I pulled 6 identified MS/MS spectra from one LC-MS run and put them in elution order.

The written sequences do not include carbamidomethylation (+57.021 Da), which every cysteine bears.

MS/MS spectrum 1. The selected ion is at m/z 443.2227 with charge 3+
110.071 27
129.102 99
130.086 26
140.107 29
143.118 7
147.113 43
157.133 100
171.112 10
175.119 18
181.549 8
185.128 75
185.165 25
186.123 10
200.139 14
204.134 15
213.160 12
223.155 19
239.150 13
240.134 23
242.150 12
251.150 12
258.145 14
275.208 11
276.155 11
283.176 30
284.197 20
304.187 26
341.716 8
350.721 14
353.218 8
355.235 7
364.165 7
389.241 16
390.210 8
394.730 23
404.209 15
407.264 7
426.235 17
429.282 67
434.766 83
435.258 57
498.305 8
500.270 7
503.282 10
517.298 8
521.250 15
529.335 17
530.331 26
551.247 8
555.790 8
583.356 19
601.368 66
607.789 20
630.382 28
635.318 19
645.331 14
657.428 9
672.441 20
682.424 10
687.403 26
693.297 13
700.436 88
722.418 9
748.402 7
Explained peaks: 175.119 y1 +R, 390.210 y3 +TN, 521.250 y4 +M, 693.297 y6 +GD, 551.247 y9++ +RDH, 607.789 y10++ +I, 498.305 b4, 404.209 b7++ +HGD, 110.071 imm H
Rank 1: IIRDHGDMTNR
Estimated probability: 90%
Alternatives: -
Mods: none; Elemental formula: C53H90N20O18S; Matched intensity: 9%; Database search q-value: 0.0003; Neutral mass: 1326.646 Da; Stretches of unproven order: R3-D4, G6-D7, T9-N10
Likely interfering peptide: ALVATPGKK (2+, m/z 442.78): 147.113 y1, 185.128 b2, 275.208 y2, 284.197 b3, 355.235 b4, 429.282 y4, 530.331 y5, 601.368 y6, 700.436 y7

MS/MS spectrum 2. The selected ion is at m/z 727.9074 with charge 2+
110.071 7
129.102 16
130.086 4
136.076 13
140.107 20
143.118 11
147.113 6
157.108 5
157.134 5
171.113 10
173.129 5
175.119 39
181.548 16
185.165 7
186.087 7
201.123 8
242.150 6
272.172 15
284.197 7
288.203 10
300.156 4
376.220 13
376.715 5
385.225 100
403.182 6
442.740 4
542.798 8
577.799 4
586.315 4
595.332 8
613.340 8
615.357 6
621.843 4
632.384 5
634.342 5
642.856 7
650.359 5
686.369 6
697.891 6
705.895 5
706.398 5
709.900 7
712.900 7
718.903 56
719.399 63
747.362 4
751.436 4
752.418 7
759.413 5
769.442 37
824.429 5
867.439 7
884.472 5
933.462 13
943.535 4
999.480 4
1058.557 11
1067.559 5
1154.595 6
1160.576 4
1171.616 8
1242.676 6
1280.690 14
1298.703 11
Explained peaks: 175.119 y1 +R, 632.384 y5, 769.442 y6 +H, 385.225 y6++, 884.472 y7 +D, 442.740 y7++, 542.798 y9++ +SL, 1171.616 y10 +S, 586.315 y10++, 642.856 y11++ +L, 171.113 b2 +GL, 284.197 b3 +L, 686.369 b7, 1280.690 b12, 157.108 y1-H2O, 615.357 y5-NH3, 751.436 y6-H2O, 752.418 y6-NH3, 376.220 y6-H2O++, 376.715 y6-NH3++, 867.439 y7-NH3, 1067.559 y9-NH3, 1154.595 y10-NH3, 577.799 y10-NH3++, 634.342 y11-NH3++, 143.118 a2, 718.903 parent-H2O++, 719.399 parent-NH3++, 173.129 internal LS-CO, 201.123 internal LS, 403.182 internal SSLD, 110.071 imm H
Rank 1: GLLSSLDHTSIRR
Estimated probability: 99%
Alternatives: -
Mods: none; Elemental formula: C61H107N21O20; Matched intensity: 66%; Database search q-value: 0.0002; Neutral mass: 1453.800 Da; Stretches of unproven order: G1-L2, S5-L6, T9-R12

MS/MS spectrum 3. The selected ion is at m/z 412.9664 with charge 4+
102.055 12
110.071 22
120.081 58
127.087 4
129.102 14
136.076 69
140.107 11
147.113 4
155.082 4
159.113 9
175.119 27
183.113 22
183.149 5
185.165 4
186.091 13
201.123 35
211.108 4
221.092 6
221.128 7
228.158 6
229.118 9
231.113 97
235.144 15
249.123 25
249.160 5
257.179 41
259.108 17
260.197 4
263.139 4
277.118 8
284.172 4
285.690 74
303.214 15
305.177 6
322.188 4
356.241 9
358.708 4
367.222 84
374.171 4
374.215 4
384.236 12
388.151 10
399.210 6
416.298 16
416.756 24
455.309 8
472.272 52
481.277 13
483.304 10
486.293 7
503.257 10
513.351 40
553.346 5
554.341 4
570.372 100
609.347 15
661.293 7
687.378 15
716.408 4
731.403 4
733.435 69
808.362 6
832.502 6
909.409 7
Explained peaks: 147.113 y1 +K, 284.172 y2 +H, 661.293 y5 +DDF, 808.362 y6 +F, 909.409 y7 +T, 384.236 b4, 483.304 b5 +V, 554.341 b6 +A, 129.102 y1-H2O, 120.081 b2-NH3++, 356.241 a4, 455.309 a5, 110.071 imm H
Rank 1: VRGAVASVTFDDFHK
Estimated probability: 90%
Alternatives: -
Mods: none; Elemental formula: C74H113N21O22; Matched intensity: 14%; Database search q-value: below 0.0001; Neutral mass: 1647.836 Da; Stretches of unproven order: V1-A4, S7-V8, D11-F13
Likely interfering peptide: EFEVYGPIKR (3+, m/z 413.22): 175.119 y1, 277.118 b2, 303.214 y2, 416.298 y3, 513.351 y4, 570.372 y5, 733.435 y6, 832.502 y7

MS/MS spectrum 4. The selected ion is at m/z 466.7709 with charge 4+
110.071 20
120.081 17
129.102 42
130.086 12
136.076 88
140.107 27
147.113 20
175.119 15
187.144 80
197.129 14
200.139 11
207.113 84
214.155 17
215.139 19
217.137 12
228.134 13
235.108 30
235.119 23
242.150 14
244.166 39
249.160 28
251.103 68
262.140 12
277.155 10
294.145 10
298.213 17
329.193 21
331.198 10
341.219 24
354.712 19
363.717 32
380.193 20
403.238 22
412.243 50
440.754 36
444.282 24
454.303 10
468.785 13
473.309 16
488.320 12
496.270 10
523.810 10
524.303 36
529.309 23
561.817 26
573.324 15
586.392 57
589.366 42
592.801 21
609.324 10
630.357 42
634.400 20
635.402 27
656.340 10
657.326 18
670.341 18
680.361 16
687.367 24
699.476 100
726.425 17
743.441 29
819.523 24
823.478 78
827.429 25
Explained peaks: 175.119 y1 +R, 488.320 y4 +LLS, 589.366 y5 +T, 726.425 y6 +H, 363.717 y6++, 823.478 y7 +P, 412.243 y7++, 468.785 y8++ +L, 331.198 b3 +KTT, 444.282 b4 +I, 573.324 b5 +E, 687.367 b6 +N, 354.712 y6-H2O++, 403.238 y7-H2O++, 523.810 y9-H2O++, 524.303 y9-NH3++, 670.341 b6-NH3, 680.361 b12-NH3++, 110.071 imm H
Rank 1: KTTIENIQLPHTLLSR
Estimated probability: 99%
Alternatives: -
Mods: none; Elemental formula: C82H142N24O25; Matched intensity: 27%; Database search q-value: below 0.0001; Neutral mass: 1863.054 Da; Stretches of unproven order: K1-T3, I7-Q8, L13-S15

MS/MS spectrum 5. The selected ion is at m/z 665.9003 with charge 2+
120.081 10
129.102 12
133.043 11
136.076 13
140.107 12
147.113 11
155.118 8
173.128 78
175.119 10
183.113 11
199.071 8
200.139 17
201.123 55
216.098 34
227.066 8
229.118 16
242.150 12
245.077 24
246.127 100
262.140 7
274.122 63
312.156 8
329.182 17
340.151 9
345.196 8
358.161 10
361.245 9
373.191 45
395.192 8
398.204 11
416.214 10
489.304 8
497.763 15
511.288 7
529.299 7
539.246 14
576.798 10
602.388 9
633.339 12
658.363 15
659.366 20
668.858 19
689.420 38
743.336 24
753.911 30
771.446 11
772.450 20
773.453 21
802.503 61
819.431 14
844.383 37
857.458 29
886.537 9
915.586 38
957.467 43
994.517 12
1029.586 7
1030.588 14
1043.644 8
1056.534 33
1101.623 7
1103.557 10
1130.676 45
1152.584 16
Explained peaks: 147.113 y1 +K, 361.245 y3 +TL, 489.304 y4 +Q, 602.388 y5 +L, 689.420 y6 +S, 802.503 y7 +I, 915.586 y8 +I, 1043.644 y9 +Q, 1130.676 y10 +S, 201.123 b2 +TV, 416.214 b4 +SQ, 529.299 b5 +I, 129.102 y1-H2O, 183.113 b2-H2O, 398.204 b4-H2O, 511.288 b5-H2O, 173.128 a2, 329.182 internal SQI
Rank 1: TVSQIISLQTLK
Estimated probability: 99%
Alternatives: -
Mods: none; Elemental formula: C59H107N15O19; Matched intensity: 33%; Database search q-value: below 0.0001; Neutral mass: 1329.786 Da; Stretches of unproven order: T1-V2, T10-L11
Likely interfering peptide: CLVLTGFGGYDK (2+, m/z 665.33): 262.140 y2, 274.122 b2, 373.191 b3, 539.246 y5, 743.336 y7, 844.383 y8, 957.467 y9, 1056.534 y10

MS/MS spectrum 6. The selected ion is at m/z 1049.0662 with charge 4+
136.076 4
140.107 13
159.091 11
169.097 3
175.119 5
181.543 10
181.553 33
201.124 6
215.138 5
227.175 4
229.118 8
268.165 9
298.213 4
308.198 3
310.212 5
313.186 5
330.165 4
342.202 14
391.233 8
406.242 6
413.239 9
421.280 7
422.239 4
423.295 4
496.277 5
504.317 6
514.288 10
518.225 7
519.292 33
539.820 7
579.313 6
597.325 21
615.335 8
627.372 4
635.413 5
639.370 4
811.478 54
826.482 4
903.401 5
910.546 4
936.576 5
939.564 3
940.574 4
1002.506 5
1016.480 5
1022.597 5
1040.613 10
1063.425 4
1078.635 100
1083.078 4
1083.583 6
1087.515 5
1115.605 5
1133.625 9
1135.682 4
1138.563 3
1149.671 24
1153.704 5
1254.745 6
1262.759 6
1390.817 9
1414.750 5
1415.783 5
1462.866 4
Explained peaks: 175.119 y1 +R, 811.478 y8, 406.242 y8++, 910.546 y9 +V, 1078.635 y11 +PA, 539.820 y11++, 1149.671 y12 +A, 1262.759 y13 +L, 1390.817 y14 +Q, 1083.078 y21++, 229.118 b2 +DI, 342.202 b3 +L, 413.239 b4 +A, 514.288 b5 +T, 615.335 b6 +T, 1133.625 b11, 496.277 b5-H2O, 597.325 b6-H2O, 1115.605 b11-H2O, 201.124 a2, 169.097 internal AP, 215.138 internal LT, 227.175 internal IL, 268.165 internal PAV, 298.213 internal ILA, 308.198 internal PPI, 313.186 internal AQL, 391.233 internal PPPV, 421.280 internal PPIL, 422.239 internal PPVQ, 518.225 internal PTFGD, 519.292 internal PPPVQ, 635.413 internal PPILTI, 159.091 imm W, 1083.583 y21++ 13C
Rank 1: DILATTPPPVQPPILTITCPTFGDWAQLAPAVPGLQGALR
Estimated probability: 90%
Alternatives: -
Mods: only the fixed ones; Elemental formula: C193H306N48O54S; Matched intensity: 70%; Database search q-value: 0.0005; Neutral mass: 4192.236 Da; Stretches of unproven order: D1-I2, P7-Q11, P12-C19, P20-A26, P30-A31, P33-L39

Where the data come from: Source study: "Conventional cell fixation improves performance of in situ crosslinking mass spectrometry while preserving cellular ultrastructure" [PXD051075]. The study covers Escherichia coli and Homo sapiens. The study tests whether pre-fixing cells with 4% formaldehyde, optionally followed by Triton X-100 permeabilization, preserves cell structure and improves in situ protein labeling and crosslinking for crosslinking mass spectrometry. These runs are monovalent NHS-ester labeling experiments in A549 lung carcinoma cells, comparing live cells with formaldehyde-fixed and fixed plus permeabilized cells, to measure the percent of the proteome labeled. Sample details: strain: A549; material: cells; treatment: 4% formaldehyde fixation; dose: 1 mM labeling reagent; time: 30 min labeling; medium: Ham's F-12K with 10% FBS. Peptides were produced with trypsin as the protease. Setup: Orbitrap Eclipse, HCD.